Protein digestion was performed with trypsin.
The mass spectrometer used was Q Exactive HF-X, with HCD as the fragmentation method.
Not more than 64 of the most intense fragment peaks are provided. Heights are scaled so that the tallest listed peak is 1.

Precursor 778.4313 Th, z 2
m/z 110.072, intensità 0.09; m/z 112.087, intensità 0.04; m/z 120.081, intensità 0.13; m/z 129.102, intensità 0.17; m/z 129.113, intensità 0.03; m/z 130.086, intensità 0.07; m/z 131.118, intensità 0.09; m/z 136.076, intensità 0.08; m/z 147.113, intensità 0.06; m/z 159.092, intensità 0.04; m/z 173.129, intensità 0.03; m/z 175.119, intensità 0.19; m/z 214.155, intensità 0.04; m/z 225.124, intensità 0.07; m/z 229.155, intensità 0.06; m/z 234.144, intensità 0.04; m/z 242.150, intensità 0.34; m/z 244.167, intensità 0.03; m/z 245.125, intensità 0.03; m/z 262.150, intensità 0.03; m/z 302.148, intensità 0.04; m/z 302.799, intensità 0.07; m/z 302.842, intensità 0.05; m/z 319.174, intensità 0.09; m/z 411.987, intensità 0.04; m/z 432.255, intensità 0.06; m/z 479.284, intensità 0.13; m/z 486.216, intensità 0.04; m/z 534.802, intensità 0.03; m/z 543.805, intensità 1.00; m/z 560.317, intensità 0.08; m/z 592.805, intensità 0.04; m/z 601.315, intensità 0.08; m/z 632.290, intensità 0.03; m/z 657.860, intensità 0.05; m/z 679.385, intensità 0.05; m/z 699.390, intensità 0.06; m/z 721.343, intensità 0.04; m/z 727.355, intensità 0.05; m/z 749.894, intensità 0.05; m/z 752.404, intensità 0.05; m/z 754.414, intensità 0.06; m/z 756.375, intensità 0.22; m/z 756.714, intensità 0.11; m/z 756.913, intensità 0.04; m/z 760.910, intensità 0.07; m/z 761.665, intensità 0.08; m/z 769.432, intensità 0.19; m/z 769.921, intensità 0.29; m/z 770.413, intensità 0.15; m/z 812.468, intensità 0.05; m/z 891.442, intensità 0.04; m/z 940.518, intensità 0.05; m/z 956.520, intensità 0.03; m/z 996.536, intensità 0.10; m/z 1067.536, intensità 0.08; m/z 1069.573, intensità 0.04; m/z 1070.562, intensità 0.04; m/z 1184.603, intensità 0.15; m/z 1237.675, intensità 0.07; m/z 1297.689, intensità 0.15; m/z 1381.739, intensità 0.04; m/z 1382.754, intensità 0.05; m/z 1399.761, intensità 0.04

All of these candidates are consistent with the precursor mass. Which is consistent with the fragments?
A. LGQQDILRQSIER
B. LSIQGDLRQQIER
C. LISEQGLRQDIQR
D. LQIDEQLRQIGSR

D fits best.

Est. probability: 0.99
Assignments:
- y1, 175.119
- y2, 262.150
- y3, 319.174
- y4, 432.255
- y5, 560.317
- y8^2+, 479.284
- y9^2+, 543.805
- y10^2+, 601.315
- y11^2+, 657.860
- b2, 242.150
- b6, 727.355
- b8, 996.536
- b10, 1237.675
- b12, 1381.739
- y2-NH3, 245.125
- y3-NH3, 302.148
- y6-NH3, 699.390
- y7-NH3, 812.468
- y8-NH3, 940.518
- y9-NH3, 1069.573
- y9-H2O^2+, 534.802
- y10-NH3, 1184.603
- y10-NH3^2+, 592.805
- y11-NH3, 1297.689
- b2-NH3, 225.124
- a2, 214.155
- p-H2O^2+, 769.432
- p-NH3^2+, 769.921
- int. QIDE, 486.216
- Imm-R-NH3, 112.087
- Imm-R, 129.113
- b12 M+1, 1382.754